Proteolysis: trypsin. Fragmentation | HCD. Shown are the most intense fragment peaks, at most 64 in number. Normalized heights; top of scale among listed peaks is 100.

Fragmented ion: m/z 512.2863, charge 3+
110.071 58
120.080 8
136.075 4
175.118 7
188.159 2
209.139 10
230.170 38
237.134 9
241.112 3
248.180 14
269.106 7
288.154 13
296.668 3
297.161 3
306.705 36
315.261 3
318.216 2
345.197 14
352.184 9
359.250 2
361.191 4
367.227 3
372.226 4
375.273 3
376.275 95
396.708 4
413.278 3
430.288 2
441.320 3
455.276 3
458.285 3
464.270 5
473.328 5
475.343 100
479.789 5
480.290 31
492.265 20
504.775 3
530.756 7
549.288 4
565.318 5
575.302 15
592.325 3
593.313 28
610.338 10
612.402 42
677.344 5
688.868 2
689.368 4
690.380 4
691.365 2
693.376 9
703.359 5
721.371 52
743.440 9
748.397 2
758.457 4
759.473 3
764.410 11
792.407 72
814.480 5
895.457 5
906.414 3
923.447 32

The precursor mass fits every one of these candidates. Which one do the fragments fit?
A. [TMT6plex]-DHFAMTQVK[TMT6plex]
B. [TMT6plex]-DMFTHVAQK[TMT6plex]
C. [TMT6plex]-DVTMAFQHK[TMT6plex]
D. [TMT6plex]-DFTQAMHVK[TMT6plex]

D: [TMT6plex]-DFTQAMHVK[TMT6plex].

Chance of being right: 0.99
Ion assignments: 376.28 y1 | 475.34 y2 | 612.40 y3 | 306.71 y3^2 | 743.44 y4 | 372.23 y4^2 | 814.48 y5 | 345.20 b1 | 492.27 b2 | 593.31 b3 | 721.37 b4 | 792.41 b5 | 923.45 b6 | 530.76 b7^2 | 359.25 y1-17 | 575.30 b3-18 | 703.36 b4-18 | 906.41 b6-17 | 464.27 a2 | 565.32 a3 | 693.38 a4 | 764.41 a5 | 895.46 a6 | 209.14 internal HV-28 | 237.13 internal HV | 241.11 internal MH-28 | 269.11 internal MH | 110.07 H immonium | 120.08 F immonium | 230.17 tag ion